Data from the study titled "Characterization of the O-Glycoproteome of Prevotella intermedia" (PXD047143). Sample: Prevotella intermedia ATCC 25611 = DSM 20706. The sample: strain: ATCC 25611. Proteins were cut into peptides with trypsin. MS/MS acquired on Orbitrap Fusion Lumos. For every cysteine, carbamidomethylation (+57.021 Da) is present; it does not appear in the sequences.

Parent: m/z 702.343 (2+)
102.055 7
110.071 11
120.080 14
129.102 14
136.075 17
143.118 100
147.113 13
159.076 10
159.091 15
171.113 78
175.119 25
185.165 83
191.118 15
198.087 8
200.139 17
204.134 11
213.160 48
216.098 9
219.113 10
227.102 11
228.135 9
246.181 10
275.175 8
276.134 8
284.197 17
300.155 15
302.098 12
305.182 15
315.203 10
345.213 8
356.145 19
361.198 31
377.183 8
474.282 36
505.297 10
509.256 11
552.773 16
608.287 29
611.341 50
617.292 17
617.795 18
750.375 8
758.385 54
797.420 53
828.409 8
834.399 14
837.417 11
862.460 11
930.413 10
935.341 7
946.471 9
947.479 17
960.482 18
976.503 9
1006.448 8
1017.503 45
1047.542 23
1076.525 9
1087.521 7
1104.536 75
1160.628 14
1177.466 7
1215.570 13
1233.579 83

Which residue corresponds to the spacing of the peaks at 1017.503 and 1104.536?
The match is serine (S): gap 87.033, residue mass 87.032.

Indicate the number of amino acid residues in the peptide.
11 amino acid residues.

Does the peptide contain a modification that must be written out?
None.

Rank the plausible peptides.
#1 AVESGYWHLWR - high

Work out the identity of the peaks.
175.119 y1 | 361.198 y2 | 474.282 y3 | 611.341 y4 | 797.420 y5 | 960.482 y6 | 1017.503 y7 | 509.256 y7²⁺ | 1104.536 y8 | 552.773 y8²⁺ | 1233.579 y9 | 617.292 y9²⁺ | 171.113 b2 | 300.155 b3 | 930.413 b8 | 1215.570 y9-H2O | 608.287 y9-H2O²⁺ | 143.118 a2 | 102.055 immonium E | 110.071 immonium H | 136.075 immonium Y | 159.091 immonium W | 617.795 y9²⁺ isotope

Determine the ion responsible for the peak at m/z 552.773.
The annotation at m/z 552.773 is y8²⁺, which stands for the last 8 residues (SGYWHLWR), charge 2+.